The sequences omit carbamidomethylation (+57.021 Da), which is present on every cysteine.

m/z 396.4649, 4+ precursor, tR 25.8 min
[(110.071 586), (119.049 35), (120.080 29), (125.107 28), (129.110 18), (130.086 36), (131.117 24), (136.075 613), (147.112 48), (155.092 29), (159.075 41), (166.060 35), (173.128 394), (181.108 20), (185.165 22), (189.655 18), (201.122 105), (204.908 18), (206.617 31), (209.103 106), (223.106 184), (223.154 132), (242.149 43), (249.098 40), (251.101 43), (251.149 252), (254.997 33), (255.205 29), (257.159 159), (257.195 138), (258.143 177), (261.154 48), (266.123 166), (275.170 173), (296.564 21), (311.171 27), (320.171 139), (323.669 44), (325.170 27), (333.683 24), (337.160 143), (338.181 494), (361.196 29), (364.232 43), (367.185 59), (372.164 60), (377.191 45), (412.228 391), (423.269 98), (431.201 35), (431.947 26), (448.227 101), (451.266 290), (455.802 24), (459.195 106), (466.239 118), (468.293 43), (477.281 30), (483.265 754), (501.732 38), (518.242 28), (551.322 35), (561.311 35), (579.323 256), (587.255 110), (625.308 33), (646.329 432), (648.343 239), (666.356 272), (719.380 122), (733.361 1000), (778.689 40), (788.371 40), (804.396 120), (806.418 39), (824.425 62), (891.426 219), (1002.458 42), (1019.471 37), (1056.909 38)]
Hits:
- LSLHIQSASYAHQK: 98%
Modifications: none
Explained intensity: 77%
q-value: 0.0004
Stretches of unproven order: L1-S2, L3-H4, I5-Q6
Fragment matches: imm H (110.07) | y1-NH3 (130.09) | imm Y (136.08) | y1 (147.11) | SA internal (159.08) | a2 (173.13) | AH-CO internal (181.11) | b2 (201.12) | y3^2 (206.62) | AH internal (209.10) | SY-CO internal (223.11) | LH-CO internal (223.15) | IQ internal (242.15) | SY internal (251.10) | LH internal (251.15) | y2-H2O (257.16) | y2-NH3 (258.14) | HQ internal (266.12) | y2 (275.17) | SLH-H2O internal (320.17) | y5^2 (323.67) | AHQ internal (337.16) | SLH internal (338.18) | LHI internal (364.23) | y6^2 (367.19) | YAH internal (372.16) | y3 (412.23) | a4 (423.27) | b4 (451.27) | SYAH internal (459.20) | y4-NH3 (466.24) | y4 (483.27) | y9-NH3^2 (501.73) | y5 (646.33) | y6 (733.36) | y7 (804.40) | y8 (891.43) | y9-NH3 (1002.46)

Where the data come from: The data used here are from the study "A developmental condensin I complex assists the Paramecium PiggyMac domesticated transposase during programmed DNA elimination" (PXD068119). Source organism: Paramecium tetraurelia. The study asks how the Paramecium PiggyMac (Pgm) domesticated transposase and its PgmL partners are targeted during programmed DNA elimination. Proximity labelling proteomes of Pgm and PgmL4a revealed condensin I subunits, and immunoprecipitations of a developmental condensin tested its physical links to the cleavage machinery. The proteins underwent trypsin digestion. MS instrument: timsTOF Pro 2.